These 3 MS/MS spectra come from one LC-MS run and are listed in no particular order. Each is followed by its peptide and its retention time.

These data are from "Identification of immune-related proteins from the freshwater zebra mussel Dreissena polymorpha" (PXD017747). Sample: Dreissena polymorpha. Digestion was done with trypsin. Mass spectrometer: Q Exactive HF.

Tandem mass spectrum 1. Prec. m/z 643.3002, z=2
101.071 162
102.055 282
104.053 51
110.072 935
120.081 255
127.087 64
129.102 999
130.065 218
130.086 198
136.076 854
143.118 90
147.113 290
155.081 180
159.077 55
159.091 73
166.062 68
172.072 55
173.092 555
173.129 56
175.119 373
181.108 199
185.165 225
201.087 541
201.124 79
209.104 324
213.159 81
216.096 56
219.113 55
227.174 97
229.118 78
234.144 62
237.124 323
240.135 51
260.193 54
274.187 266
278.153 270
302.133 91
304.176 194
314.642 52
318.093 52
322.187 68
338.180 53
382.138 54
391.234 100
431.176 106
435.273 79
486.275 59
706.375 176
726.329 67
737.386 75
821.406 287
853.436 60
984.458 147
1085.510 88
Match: AETYDSDLIMK
Posterior probability: 99%
Other candidates: none
Assignments: 129.102 -> y1-H2O+, 136.076 -> imm. Y, 173.092 -> a2+, 201.087 -> b2+, 147.113 -> y1+, 821.406 -> y7+, 102.055 -> imm. E, 278.153 -> y2+, 130.086 -> y1-NH3+, 706.375 -> y6+, 984.458 -> y8+, 431.176 -> internal-DSDL, 391.234 -> y3+, 302.133 -> b3+, 1085.510 -> y9+, 318.093 -> internal-DSD, 104.053 -> imm. M
RT (min): 54.6

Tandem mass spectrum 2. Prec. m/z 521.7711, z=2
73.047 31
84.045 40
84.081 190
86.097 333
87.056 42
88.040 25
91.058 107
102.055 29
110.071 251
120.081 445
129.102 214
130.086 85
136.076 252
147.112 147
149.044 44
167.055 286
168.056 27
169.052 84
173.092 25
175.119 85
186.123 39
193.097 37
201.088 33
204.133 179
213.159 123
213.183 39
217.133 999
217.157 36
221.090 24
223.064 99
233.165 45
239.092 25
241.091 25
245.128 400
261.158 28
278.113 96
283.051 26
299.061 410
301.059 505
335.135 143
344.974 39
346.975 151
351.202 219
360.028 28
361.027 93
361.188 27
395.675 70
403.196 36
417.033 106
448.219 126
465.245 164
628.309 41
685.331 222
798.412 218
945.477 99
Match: PFLGYNFGK
Posterior probability: 99%
Other candidates: none
Assignments: 217.133 -> a2+, 120.081 -> imm. F, 245.128 -> b2+, 86.097 -> imm. L/I, 136.076 -> imm. Y, 685.331 -> y6+, 351.202 -> y3+, 798.412 -> y7+, 129.102 -> y1-H2O+, 84.081 -> imm. K-NH3, 204.133 -> y2+, 465.245 -> y4+, 147.112 -> y1+, 335.135 -> internal-GYN, 448.219 -> y4-NH3+, 945.477 -> y8+, 278.113 -> internal-YN, 130.086 -> y1-NH3+, 233.165 -> internal-FL-CO, 87.056 -> imm. N, 628.309 -> y5+, 186.123 -> y2-H2O+, 193.097 -> internal-GY-CO, 261.158 -> internal-FL, 221.090 -> internal-GY
RT (min): 66.4

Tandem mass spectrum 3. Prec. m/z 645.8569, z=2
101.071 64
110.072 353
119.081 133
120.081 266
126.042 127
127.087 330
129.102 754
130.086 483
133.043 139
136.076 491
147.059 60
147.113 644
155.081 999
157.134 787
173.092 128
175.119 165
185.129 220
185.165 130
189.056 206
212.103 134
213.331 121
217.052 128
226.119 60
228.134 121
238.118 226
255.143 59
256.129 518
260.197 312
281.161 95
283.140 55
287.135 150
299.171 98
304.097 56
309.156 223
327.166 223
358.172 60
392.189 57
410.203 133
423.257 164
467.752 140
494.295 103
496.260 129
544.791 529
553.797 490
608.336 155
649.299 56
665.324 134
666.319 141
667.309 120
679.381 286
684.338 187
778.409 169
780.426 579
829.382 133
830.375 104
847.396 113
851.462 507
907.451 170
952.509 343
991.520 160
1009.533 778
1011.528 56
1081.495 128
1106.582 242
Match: ALPGTATANAYIK
Posterior probability: 99%
Other candidates: none
Assignments: 155.081 -> internal-PG, 157.134 -> a2+, 1009.533 -> y10+, 129.102 -> y1-H2O+, 147.113 -> y1+, 780.426 -> y7+, 544.791 -> y11-H2O++, 256.129 -> internal-PGT, 851.462 -> y8+, 136.076 -> imm. Y, 553.797 -> y11++, 130.086 -> y1-NH3+, 952.509 -> y9+, 127.087 -> internal-PG-CO, 260.197 -> y2+, 679.381 -> y6+, 1106.582 -> y11+, 238.118 -> internal-PGT-H2O, 327.166 -> internal-PGTA, 185.129 -> b2+, 423.257 -> y3+, 991.520 -> y10-H2O+, 608.336 -> y5+, 287.135 -> internal-TAN, 467.752 -> y9-H2O++, 496.260 -> y10-H2O++, 173.092 -> internal-TA, 494.295 -> y4+, 358.172 -> internal-ATAN
RT (min): 51.1